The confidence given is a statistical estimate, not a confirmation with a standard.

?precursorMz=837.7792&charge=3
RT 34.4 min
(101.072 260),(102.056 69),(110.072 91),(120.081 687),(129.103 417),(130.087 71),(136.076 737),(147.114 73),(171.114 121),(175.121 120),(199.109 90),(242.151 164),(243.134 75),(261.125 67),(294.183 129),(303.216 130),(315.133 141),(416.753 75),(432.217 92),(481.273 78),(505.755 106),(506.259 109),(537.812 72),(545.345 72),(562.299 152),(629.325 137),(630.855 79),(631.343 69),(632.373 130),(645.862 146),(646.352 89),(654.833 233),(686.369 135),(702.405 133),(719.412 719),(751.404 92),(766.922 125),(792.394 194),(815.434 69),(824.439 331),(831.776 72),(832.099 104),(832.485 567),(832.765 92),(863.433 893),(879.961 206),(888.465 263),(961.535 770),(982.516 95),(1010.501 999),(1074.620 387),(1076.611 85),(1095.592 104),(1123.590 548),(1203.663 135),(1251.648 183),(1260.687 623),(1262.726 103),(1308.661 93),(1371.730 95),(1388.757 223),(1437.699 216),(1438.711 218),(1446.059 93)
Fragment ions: 175.121 is y1 +R, 303.216 is y2 +K, 545.345 is y4 +IE, 632.373 is y5 +S, 719.412 is y6 +S, 832.485 is y7 +I, 416.753 is y7²⁺, 961.535 is y8 +E, 481.273 is y8²⁺, 1074.620 is y9 +I, 537.812 is y9²⁺, 1203.663 is y10 +E, 1260.687 is y11 +G, 630.855 is y11²⁺, 1388.757 is y12 +Q, 751.404 is y13²⁺ +L, 629.325 is b5, 792.394 is b6 +Y, 863.433 is b7 +A, 432.217 is b7²⁺, 1010.501 is b8 +F, 505.755 is b8²⁺, 1123.590 is b9 +L, 562.299 is b9²⁺, 1251.648 is b10 +Q, 1308.661 is b11 +G, 654.833 is b11²⁺, 1437.699 is b12 +E, 1371.730 is y12-NH3, 686.369 is y12-NH3²⁺, 888.465 is b15-NH3²⁺, 1095.592 is a9, 831.776 is precursor-H2O³⁺, 832.099 is precursor-NH3³⁺, 242.151 is internal-LQ, 243.134 is internal-LE, 315.133 is internal-QGE, 101.072 is imm(Q), 102.056 is imm(E), 120.081 is imm(F), 136.076 is imm(Y), 506.259 is b8²⁺ M+1, 1438.711 is b12 M+1
Proposed peptide: RLEETYAFLQGEIEISSIEKR - firm, 99%
Modifications: none
Elemental formula: C111H179N29O37
Monoisotopic mass: 2510.3017 Da
Precursor error: +5.6 ppm
Explained intensity: 81%
Backbone bonds with an ion: 15 of 20
Protein: Lon protease (lon, A0A4P6HRY7)
Location: 204-224

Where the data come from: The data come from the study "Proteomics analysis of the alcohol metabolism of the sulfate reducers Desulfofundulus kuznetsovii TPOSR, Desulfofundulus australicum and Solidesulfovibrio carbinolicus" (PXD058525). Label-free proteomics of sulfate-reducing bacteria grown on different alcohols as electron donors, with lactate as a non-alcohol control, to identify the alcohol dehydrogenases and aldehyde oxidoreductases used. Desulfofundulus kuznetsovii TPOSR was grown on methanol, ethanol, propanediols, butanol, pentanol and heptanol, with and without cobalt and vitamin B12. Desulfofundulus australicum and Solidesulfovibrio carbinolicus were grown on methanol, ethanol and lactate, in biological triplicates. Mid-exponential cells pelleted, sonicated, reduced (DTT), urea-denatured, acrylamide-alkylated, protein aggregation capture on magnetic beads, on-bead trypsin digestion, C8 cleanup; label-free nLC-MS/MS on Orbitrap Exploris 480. Conditions of this sample: material: cells; genotype: wild type; treatment: electron donor: ethanol; dose: 20 mM; medium: sulfate basal medium with cobalt and vitamin B12; time: mid-exponential phase. Proteins were subjected to digestion with trypsin. Spectra were acquired by HCD fragmentation; the instrument was Orbitrap Exploris 480.